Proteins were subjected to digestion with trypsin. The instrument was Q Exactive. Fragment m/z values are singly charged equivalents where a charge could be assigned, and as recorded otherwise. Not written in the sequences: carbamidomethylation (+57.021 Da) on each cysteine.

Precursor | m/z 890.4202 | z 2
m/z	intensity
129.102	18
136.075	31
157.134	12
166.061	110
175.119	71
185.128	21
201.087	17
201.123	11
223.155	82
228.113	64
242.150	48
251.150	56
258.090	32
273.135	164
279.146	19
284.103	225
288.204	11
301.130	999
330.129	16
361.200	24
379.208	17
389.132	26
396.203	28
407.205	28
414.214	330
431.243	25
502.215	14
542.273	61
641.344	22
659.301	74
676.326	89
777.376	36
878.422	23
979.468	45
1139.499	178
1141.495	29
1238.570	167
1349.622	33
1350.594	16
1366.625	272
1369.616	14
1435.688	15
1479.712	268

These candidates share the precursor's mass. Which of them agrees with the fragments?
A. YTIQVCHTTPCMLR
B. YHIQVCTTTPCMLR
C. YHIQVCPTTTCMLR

(B)

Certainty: 99%
Peak annotations: 136.075 Y immonium; 175.119 y1; 223.155 HI-CO internal; 242.150 IQ internal; 251.150 HI internal; 258.090 PC internal; 273.135 a2; 288.204 y2; 301.130 b2; 379.208 HIQ internal; 389.132 PCM internal; 396.203 b3-H2O; 414.214 b3; 502.215 PCML internal; 542.273 b4; 641.344 b5; 659.301 y5-NH3; 676.326 y5; 777.376 y6; 878.422 y7; 979.468 y8; 1139.499 y9; 1238.570 y10; 1366.625 y11; 1479.712 y12